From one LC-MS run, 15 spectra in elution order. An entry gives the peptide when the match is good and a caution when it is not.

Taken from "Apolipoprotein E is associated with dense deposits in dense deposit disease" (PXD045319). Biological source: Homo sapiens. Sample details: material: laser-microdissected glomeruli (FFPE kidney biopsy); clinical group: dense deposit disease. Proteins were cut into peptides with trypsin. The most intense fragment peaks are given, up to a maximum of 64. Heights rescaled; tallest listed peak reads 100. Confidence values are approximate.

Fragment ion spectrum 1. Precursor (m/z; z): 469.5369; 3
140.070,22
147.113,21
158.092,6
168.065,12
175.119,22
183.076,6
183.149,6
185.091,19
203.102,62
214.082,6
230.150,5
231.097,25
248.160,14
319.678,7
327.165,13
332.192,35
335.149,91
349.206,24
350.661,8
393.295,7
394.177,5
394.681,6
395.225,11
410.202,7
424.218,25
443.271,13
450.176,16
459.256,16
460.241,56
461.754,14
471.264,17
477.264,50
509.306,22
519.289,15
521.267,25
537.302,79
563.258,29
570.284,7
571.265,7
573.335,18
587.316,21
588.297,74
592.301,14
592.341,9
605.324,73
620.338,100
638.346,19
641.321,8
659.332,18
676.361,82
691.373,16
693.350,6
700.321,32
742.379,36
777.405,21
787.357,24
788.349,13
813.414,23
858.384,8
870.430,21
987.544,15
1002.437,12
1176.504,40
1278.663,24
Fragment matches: 158.092: y1-NH3 | 175.119: y1 | 203.102: a2 | 231.097: b2 | 335.149: y2 | 350.661: y5++ | 394.177: y6++ | 450.176: y3 | 563.258: y4 | 700.321: y5 | 787.357: y6 | 858.384: y7 | 1002.437: y9 | 1176.504: y11
Top candidate: TESSGSASHIDC(+57.02)R
ID confidence: 0.99
Other candidates: none found
Modified residues: carbamidomethylation on C12 | Protein: Complement component C9 (C9, P02748) | Protein positions: 32-44 | Measured neutral mass: 1405.589 Da

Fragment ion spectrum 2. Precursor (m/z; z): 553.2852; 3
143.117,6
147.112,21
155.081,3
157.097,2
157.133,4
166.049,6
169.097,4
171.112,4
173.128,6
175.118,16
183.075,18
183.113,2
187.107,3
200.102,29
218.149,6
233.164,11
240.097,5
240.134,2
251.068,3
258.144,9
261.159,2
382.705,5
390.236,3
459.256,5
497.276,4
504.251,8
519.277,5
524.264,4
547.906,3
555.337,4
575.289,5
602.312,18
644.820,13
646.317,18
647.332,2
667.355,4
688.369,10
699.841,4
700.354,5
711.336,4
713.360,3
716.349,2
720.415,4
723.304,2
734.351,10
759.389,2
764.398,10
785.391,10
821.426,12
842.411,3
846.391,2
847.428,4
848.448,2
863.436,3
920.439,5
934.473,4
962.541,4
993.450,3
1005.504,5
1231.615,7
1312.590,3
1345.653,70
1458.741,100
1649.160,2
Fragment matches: 143.117: internal-LG-CO | 147.112: y1 | 155.081: internal-GP | 171.112: internal-LG | 183.075: b2-NH3 | 187.107: y4-NH3++ | 200.102: b2 | 218.149: y2 | 390.236: y4 | 519.277: y5 | 644.820: y13++ | 785.391: y16-NH3++ | 863.436: y8 | 934.473: y9 | 1005.504: y10 | 1231.615: y12 | 1345.653: y14 | 1458.741: y15
Top candidate: AQLGGPEAAK(+14.02)SDETAAK
ID confidence: 0.75
Other candidates: AQLGGPEAAKSD(+14.02)ETAAK, probability 0.10
Protein: Heat shock protein beta-1 (HSPB1, P04792) | Protein positions: 189-205 | Measured neutral mass: 1656.834 Da

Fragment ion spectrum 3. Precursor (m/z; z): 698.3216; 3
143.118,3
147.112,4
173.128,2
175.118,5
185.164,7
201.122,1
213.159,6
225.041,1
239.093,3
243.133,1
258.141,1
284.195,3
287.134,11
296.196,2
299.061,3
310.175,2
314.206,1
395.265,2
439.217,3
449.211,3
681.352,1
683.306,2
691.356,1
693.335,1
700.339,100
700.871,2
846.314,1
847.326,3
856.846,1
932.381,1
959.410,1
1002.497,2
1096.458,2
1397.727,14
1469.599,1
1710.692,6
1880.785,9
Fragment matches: 147.112: y1 | 185.164: a2 | 213.159: b2 | 258.141: y2-H2O | 284.195: b3 | 439.217: y3 | 846.314: y6 | 847.326: y13-NH3++ | 932.381: y15-NH3++ | 959.410: y7 | 1096.458: y8 | 1710.692: y13 | 1880.785: y15
Top candidate: VLAVNQENEHLM(+31.99)EDYEK
ID confidence: 0.85
Other candidates: none found
Modified residues: dioxidation on M12 | Protein: Alpha-actinin-4 (ACTN4, O43707) | Protein positions: 284-300 | Measured neutral mass: 2091.943 Da

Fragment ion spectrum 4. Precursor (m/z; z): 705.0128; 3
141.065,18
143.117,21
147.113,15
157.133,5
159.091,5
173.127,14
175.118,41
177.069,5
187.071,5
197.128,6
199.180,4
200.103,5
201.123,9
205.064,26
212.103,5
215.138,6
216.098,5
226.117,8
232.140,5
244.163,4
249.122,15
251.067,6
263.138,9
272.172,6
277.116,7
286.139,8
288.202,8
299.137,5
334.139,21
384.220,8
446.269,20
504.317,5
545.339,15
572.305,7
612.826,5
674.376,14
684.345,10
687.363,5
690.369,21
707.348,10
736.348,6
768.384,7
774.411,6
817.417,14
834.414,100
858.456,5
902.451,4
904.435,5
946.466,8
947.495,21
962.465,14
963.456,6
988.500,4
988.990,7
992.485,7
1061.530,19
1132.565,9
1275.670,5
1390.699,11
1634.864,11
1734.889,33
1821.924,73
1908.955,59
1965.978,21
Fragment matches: 141.065: b2-CH4SO | 175.118: y1 | 177.069: a2 | 197.128: internal-TL-H2O | 205.064: b2 | 215.138: internal-TL | 244.163: internal-K(+14.02)T | 286.139: internal-EVG | 288.202: y2 | 446.269: y4 | 545.339: y5 | 674.376: y6 | 817.417: y14++ | 834.414: y7 | 902.451: y16-H2O++ | 946.466: y17-NH3++ | 947.495: y8 | 1061.530: y9 | 1275.670: y11 | 1734.889: y15 | 1821.924: y16 | 1908.955: y17 | 1965.978: y18
Top candidate: M(+15.99)GSSTSEK(+14.02)TLNIC(+57.02)EVGTIR
ID confidence: 0.75
Other candidates: M(+15.99)GSSTSE(+14.02)KTLNIC(+57.02)EVGTIR, probability 0.15
Protein: Complement component C6 (C6, P13671) | Protein positions: 900-918 | Measured neutral mass: 2112.017 Da

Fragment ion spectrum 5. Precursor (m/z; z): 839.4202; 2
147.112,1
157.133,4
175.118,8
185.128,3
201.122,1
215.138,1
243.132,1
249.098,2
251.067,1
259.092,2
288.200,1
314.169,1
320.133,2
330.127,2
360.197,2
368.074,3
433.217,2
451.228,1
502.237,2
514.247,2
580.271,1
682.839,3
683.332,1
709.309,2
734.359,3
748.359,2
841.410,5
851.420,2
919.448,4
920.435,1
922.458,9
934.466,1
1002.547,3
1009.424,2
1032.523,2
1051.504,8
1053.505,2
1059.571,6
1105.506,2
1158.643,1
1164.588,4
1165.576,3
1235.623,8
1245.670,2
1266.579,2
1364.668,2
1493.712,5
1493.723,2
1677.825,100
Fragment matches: 157.133: a2 | 175.118: y1 | 185.128: b2 | 314.169: b3 | 330.127: internal-EEA | 433.217: y3-H2O | 451.228: y3 | 514.247: b5 | 580.271: y4 | 682.839: y11++ | 709.309: y5 | 851.420: y6 | 922.458: y7 | 1051.504: y8 | 1164.588: y9 | 1235.623: y10 | 1364.668: y11 | 1493.712: y12 | 1677.825: precursor
Top candidate: ALEEALEAK(+14.02)EEFER
ID confidence: 0.90
Other candidates: none found
Modified residues: methylation on K9 | Protein: Myosin-10 (MYH10, P35580) | Protein positions: 1491-1504 | Measured neutral mass: 1676.826 Da

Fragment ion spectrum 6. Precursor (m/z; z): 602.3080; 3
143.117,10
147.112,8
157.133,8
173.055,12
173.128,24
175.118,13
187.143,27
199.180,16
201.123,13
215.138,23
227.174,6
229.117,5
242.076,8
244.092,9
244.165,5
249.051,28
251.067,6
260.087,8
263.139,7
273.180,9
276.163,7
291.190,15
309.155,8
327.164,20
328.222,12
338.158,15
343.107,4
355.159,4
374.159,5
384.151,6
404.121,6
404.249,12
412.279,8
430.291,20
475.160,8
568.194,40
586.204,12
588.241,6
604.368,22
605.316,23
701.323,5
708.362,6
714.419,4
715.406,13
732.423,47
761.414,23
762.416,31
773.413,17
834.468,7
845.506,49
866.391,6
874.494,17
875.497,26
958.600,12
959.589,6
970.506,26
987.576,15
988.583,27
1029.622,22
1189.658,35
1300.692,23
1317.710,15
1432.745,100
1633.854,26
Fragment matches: 147.112: y1 | 173.055: b2 | 242.076: b3-H2O | 260.087: b3 | 355.159: b4-H2O | 404.121: internal-DQC(+57.02) | 404.249: y3 | 475.160: internal-DQC(+57.02)A | 604.368: y5 | 708.362: y12-NH3++ | 714.419: y6-H2O | 732.423: y6 | 773.413: y13++ | 845.506: y7 | 958.600: y8 | 1029.622: y9 | 1189.658: y10 | 1300.692: y11-NH3 | 1317.710: y11 | 1432.745: y12
Top candidate: GDSIDQC(+57.02)ALIQSIK(+14.02)DK
ID confidence: 0.75
Other candidates: GDSIDQC(+57.02)ALIQSIKD(+14.02)K, probability 0.10
Protein: Collagen alpha-3(VI) chain (COL6A3, P12111) | Protein positions: 2371-2386 | Measured neutral mass: 1803.902 Da

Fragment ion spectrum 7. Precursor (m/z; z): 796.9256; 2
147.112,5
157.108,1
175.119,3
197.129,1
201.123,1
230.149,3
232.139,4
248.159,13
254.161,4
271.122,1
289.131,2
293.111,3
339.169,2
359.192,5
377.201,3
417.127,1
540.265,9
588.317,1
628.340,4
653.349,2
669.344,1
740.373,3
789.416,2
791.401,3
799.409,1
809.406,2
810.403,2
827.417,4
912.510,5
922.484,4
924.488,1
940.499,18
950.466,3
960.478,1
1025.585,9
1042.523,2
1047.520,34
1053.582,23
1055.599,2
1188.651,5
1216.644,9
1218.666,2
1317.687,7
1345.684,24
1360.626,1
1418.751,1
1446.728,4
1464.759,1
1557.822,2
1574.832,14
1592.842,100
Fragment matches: 147.112: y1 | 230.149: y2-H2O | 248.159: y2 | 254.161: b2 | 359.192: y3-H2O | 377.201: y3 | 540.265: y4 | 653.349: y5 | 669.344: b5 | 740.373: b6 | 809.406: b7-H2O | 827.417: b7 | 922.484: b8-H2O | 924.488: y8 | 940.499: b8 | 1025.585: a9 | 1053.582: b9 | 1188.651: a10 | 1216.644: b10 | 1317.687: a11 | 1345.684: b11 | 1446.728: b12 | 1592.842: precursor
Top candidate: RPW(+15.99)NVASLIYETK
ID confidence: 0.50
Other candidates: RP(+15.99)WNVASLIYETK, probability 0.20
Measured neutral mass: 1591.837 Da

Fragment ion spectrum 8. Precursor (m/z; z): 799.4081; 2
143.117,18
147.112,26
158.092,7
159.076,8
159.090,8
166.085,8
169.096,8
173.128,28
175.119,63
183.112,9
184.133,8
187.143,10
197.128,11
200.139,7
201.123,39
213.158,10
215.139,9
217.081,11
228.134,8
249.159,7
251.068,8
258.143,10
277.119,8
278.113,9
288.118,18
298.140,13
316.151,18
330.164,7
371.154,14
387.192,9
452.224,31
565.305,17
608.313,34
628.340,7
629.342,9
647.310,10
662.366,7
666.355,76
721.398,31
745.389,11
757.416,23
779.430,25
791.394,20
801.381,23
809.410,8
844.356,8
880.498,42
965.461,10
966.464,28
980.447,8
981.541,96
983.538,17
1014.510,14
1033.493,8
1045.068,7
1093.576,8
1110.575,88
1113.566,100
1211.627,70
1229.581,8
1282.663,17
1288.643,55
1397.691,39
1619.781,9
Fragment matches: 158.092: y1-NH3 | 159.090: immonium W | 173.128: a2 | 175.119: y1 | 183.112: b2-H2O | 187.143: internal-TI-CO | 197.128: internal-TI-H2O | 201.123: b2 | 215.139: internal-TI | 217.081: internal-TD | 278.113: internal-SW(+3.99) | 288.118: internal-TDA | 298.140: b3-H2O | 316.151: b3 | 387.192: b4 | 452.224: y3 | 565.305: y4 | 666.355: y5 | 779.430: y6 | 880.498: y7 | 981.541: y8 | 1033.493: b10 | 1110.575: y9 | 1211.627: y10 | 1282.663: y11 | 1397.691: y12
Top candidate: VTDATETTITISW(+3.99)R
ID confidence: 0.90
Other candidates: none found
Modified residues: oxidation to kynurenine on W13 | Protein: Fibronectin (FN1, P02751) | Protein positions: 1913-1926 | Measured neutral mass: 1596.802 Da

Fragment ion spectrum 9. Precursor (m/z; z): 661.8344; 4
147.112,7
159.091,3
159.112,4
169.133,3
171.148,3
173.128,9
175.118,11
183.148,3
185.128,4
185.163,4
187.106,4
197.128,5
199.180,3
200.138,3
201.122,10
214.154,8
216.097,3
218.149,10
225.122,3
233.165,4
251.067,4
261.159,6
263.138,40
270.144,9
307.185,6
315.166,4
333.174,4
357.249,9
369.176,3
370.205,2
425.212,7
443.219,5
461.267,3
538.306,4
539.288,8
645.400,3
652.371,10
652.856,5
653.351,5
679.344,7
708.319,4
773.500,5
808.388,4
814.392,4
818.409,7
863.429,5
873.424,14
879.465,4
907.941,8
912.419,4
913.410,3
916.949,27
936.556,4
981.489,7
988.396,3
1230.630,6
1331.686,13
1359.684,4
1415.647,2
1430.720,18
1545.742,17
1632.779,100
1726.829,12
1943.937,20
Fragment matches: 147.112: y1 | 185.128: internal-AL | 200.138: y2-H2O | 201.122: y2-NH3 | 214.154: a2 | 216.097: internal-QS | 218.149: y2 | 225.122: b2-NH3 | 315.166: y3-H2O | 333.174: y3 | 370.205: internal-LQQ | 425.212: b4-H2O | 443.219: b4 | 461.267: y4 | 538.306: b5-H2O | 539.288: b5-NH3 | 645.400: y6 | 808.388: y15-NH3++ | 873.424: y16++ | 907.941: y17-H2O++ | 916.949: y17++ | 1230.630: y11 | 1359.684: y12 | 1430.720: y13 | 1545.742: y14 | 1632.779: y15 | 1943.937: y18-NH3
Top candidate: QISNLQQSISDAEQRGEN(+0.98)ALKDAK
ID confidence: 0.70
Other candidates: QISNLQQSISDAEQ(+0.98)RGENALKDAK, probability 0.25
Protein: Keratin, type II cytoskeletal 1 (KRT1, P04264) | Protein positions: 418-441 | Measured neutral mass: 2643.308 Da

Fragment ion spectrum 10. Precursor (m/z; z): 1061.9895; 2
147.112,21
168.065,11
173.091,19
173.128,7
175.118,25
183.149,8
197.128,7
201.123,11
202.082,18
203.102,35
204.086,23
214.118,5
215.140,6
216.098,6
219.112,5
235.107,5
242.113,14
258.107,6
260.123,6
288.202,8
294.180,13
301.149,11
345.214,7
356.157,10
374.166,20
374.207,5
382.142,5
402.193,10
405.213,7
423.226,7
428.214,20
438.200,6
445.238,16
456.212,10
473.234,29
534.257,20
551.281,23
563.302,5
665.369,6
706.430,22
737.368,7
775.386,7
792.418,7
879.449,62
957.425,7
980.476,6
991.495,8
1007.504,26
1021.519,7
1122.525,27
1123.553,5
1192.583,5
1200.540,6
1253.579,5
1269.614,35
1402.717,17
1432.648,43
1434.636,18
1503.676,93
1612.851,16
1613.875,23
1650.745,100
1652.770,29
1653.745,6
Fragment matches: 147.112: y1 | 173.091: b2 | 202.082: internal-SN | 214.118: internal-NV | 216.098: internal-QS | 219.112: internal-FA | 242.113: b3-H2O | 258.107: internal-QE | 260.123: b3 | 294.180: y2 | 301.149: internal-SNV | 356.157: b4-H2O | 374.166: b4 | 382.142: internal-FAM(+31.99) | 405.213: y3-H2O | 423.226: y3 | 445.238: a5 | 456.212: b5-NH3 | 473.234: b5 | 534.257: y4-NH3 | 551.281: y4 | 775.386: y6-NH3 | 792.418: y6 | 879.449: y7 | 1007.504: y8 | 1122.525: y9 | 1269.614: y10 | 1432.648: y11 | 1503.676: y12 | 1650.745: y13
Top candidate: ATSNVFAM(+31.99)FDQSQIQEFK
ID confidence: 0.90
Other candidates: none found
Modified residues: dioxidation on M8 | Measured neutral mass: 2121.964 Da

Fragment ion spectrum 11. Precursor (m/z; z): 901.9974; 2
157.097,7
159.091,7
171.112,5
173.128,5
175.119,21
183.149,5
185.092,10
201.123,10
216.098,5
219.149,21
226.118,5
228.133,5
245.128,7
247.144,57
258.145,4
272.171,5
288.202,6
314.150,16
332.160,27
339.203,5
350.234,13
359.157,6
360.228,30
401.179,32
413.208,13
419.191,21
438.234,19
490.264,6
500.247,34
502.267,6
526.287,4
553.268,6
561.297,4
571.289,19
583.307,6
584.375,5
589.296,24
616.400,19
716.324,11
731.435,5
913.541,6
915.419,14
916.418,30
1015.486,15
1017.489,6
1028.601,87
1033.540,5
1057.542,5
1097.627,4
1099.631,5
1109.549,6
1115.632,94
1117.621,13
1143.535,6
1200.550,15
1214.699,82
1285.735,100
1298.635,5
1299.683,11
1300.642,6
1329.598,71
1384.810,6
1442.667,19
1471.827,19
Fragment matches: 157.097: a2 | 171.112: internal-VA | 173.128: internal-SL-CO | 185.092: b2 | 201.123: internal-SL | 245.128: internal-PF | 258.145: internal-SVA | 314.150: b3-H2O | 332.160: b3 | 401.179: b4-H2O | 419.191: b4 | 500.247: b5-H2O | 502.267: internal-PFSVA | 526.287: internal-PSLDL | 571.289: b6-H2O | 589.296: b6 | 616.400: y5 | 731.435: y6 | 913.541: y8-H2O | 1028.601: y9 | 1097.627: y10-H2O | 1115.632: y10 | 1214.699: y11 | 1285.735: y12 | 1384.810: y13 | 1471.827: y14
Top candidate: SPFSVAVSPSLDLSK(+27.99)IK
ID confidence: 0.70
Other candidates: SPFSVAVSPSLDLSKIK(+27.99), probability 0.20
Protein: Filamin-A (FLNA, P21333) | Protein positions: 959-975 | Measured neutral mass: 1801.980 Da

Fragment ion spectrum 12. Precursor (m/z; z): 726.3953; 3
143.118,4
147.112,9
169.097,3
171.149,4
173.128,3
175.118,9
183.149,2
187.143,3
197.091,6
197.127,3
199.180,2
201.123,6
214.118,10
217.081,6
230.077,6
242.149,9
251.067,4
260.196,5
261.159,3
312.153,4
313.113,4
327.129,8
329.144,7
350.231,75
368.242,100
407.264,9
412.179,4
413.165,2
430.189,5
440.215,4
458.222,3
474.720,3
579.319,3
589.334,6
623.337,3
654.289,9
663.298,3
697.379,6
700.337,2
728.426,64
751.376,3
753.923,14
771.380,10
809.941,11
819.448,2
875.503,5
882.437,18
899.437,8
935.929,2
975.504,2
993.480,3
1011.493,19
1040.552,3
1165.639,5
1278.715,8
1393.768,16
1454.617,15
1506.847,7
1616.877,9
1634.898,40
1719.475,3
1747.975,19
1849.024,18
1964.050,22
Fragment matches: 147.112: y1 | 197.091: b2-NH3 | 214.118: b2 | 260.196: y2 | 329.144: b3 | 407.264: y3 | 412.179: b4-H2O | 413.165: b4-NH3 | 430.189: b4 | 458.222: internal-DTIQ | 623.337: y5 | 697.379: y12++ | 753.923: y13++ | 899.437: b8 | 1165.639: y10 | 1278.715: y11 | 1506.847: y13 | 1616.877: y14-H2O | 1634.898: y14 | 1747.975: y15 | 1849.024: y16 | 1964.050: y17
Top candidate: VNDTIQIDLETGK(+14.02)ITDFIK
ID confidence: 0.70
Other candidates: VNDTIQIDLE(+14.02)TGKITDFIK, probability 0.15
Protein: Small ribosomal subunit protein eS4, X isoform (RPS4X, P62701) | Protein positions: 156-174 | Measured neutral mass: 2176.164 Da

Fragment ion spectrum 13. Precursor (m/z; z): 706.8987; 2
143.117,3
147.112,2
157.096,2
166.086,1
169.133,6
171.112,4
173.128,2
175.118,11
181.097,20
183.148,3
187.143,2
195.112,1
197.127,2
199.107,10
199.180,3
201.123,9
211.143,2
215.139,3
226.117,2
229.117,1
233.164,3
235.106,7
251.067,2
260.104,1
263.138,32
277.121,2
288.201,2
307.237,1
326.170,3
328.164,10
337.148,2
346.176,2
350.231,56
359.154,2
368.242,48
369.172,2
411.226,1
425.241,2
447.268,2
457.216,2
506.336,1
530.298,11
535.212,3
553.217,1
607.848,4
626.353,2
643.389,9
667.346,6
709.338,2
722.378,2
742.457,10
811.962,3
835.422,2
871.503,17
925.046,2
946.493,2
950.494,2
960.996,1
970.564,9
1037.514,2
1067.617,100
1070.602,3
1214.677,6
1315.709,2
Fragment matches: 169.133: internal-PV-CO | 171.112: a2 | 175.118: y1 | 181.097: b2-H2O | 197.127: internal-PV | 199.107: b2 | 201.123: internal-VE-CO | 229.117: internal-VE | 326.170: internal-PVE | 328.164: b3-H2O | 346.176: b3 | 425.241: internal-PVEV | 530.298: y5 | 607.848: y11++ | 626.353: y6-NH3 | 643.389: y6 | 742.457: y7 | 871.503: y8 | 970.564: y9 | 1067.617: y10 | 1214.677: y11
Top candidate: PTFPVEVLINAGR
ID confidence: 0.99
Other candidates: none found
Modified residues: none | Protein: Laminin subunit alpha-5 (LAMA5, O15230) | Protein positions: 1311-1323 | Measured neutral mass: 1411.783 Da

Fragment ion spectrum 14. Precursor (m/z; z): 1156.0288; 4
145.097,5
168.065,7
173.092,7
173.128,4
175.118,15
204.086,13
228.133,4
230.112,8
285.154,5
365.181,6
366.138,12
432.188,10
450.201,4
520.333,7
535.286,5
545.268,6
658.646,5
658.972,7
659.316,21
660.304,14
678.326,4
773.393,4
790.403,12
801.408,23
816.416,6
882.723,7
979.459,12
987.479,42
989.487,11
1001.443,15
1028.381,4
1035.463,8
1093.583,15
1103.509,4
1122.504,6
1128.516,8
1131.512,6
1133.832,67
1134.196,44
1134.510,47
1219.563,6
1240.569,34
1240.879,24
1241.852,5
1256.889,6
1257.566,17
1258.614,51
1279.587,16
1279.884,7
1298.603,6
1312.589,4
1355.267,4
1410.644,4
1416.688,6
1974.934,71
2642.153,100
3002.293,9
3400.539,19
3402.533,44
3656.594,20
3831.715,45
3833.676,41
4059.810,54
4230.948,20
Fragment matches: 145.097: a2 | 173.092: b2 | 175.118: y1 | 230.112: b3 | 285.154: internal-GIN | 432.188: b5-H2O | 450.201: b5 | 545.268: b6-H2O | 658.646: y16+++ | 659.316: b7-H2O | 660.304: b7-NH3 | 678.326: y11-H2O++ | 773.393: b8-NH3 | 790.403: b8 | 816.416: y6 | 987.479: y8 | 1133.832: y28+++ | 1258.614: y10 | 1312.589: y21-H2O++ | 2642.153: y21 | 3831.715: y32
Top candidate: TAGYGINILGM(+15.99)DPLSTPFDNEFYN(+0.98)GLC(+57.02)NRDRDGNTLTYYR
ID confidence: 0.55
Other candidates: TAGYGINILGM(+15.99)DPLSTPFDN(+0.98)EFYNGLC(+57.02)NRDRDGNTLTYYR, probability 0.10; TAGYGINILGM(+15.99)DPLSTPFDNEFYNGLC(+57.02)N(+0.98)RDRDGNTLTYYR, probability 0.10
Measured neutral mass: 4620.086 Da

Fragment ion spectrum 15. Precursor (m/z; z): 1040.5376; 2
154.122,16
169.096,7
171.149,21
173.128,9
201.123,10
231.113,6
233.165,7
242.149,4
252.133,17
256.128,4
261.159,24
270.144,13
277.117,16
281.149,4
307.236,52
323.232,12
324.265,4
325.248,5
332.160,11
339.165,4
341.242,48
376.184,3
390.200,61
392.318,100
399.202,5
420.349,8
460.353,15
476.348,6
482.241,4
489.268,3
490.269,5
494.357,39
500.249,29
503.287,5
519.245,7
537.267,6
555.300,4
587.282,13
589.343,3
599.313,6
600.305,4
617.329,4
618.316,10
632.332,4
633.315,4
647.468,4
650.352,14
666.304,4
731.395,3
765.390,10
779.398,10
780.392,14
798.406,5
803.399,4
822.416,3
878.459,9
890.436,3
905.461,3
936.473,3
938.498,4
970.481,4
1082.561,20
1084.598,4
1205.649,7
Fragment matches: 233.165: a2 | 252.133: internal-PAT-H2O | 256.128: internal-SPA | 261.159: b2 | 270.144: internal-PAT | 281.149: y2 | 376.184: internal-FEV | 390.200: b3 | 489.268: internal-LFEV | 503.287: b4 | 519.245: internal-ELFE | 537.267: internal-FELF | 617.329: internal-PATFTV | 632.332: b5-H2O | 650.352: b5 | 779.398: b6 | 780.392: y7-H2O | 798.406: y7 | 878.459: b7 | 1082.561: b9
Top candidate: IFELFEVGFLSPATFTVY
ID confidence: 0.99
Other candidates: none found
Modified residues: none | Protein: Complement C5 (C5, P01031) | Protein positions: 1479-1496 | Measured neutral mass: 2079.061 Da